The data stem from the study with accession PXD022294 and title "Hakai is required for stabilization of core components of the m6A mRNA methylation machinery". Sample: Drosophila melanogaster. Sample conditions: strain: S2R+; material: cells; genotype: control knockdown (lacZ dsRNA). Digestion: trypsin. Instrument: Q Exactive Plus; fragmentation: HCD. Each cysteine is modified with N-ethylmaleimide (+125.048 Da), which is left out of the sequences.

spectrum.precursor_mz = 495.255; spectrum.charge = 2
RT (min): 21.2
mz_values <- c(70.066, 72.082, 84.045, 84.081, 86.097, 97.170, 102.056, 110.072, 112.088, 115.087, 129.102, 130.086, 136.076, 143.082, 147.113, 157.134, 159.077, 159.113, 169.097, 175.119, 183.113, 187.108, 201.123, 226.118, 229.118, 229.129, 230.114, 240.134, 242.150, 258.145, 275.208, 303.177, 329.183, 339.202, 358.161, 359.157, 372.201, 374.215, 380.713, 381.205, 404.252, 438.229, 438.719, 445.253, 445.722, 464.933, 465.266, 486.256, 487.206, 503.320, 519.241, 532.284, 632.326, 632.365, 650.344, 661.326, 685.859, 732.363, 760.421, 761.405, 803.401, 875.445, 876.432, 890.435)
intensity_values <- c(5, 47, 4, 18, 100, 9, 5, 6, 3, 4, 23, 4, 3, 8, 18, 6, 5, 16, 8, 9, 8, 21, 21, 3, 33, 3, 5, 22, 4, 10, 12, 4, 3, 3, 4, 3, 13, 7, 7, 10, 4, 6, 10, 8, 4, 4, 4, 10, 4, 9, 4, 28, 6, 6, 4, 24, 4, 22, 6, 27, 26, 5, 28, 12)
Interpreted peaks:
m/z 175.119: y1
m/z 303.177: y2
m/z 374.215: y3
m/z 445.253: y4
m/z 532.284: y5
m/z 661.326: y6
m/z 732.363: y7
m/z 803.401: y8
m/z 890.435: y9
m/z 445.722: y9++
m/z 187.108: b2
m/z 258.145: b3
m/z 329.183: b4
m/z 169.097: b2-H2O
m/z 240.134: b3-H2O
m/z 159.113: a2
m/z 230.114: int SAA
m/z 359.157: int SAAE
m/z 72.082: immonium V
m/z 84.045: immonium E-H2O
m/z 102.056: immonium E
m/z 112.088: immonium R-NH3
Rank 1: VSAAESAAQR
Assignment confidence: 99%
Modified residues: none
Chemical formula: C39H68N14O16
Calculated monoisotopic mass: 988.4938 Da
From protein: Guanine nucleotide-releasing factor 2 (C3G, O77086)
Position in protein: 485-494
Organism: Drosophila melanogaster
Probable second peptide in the scan: IDKLENEK (2+, m/z 494.77): y1 147.113, b2 229.118, y4 519.241, y5 632.326, y6 760.421, y7 875.445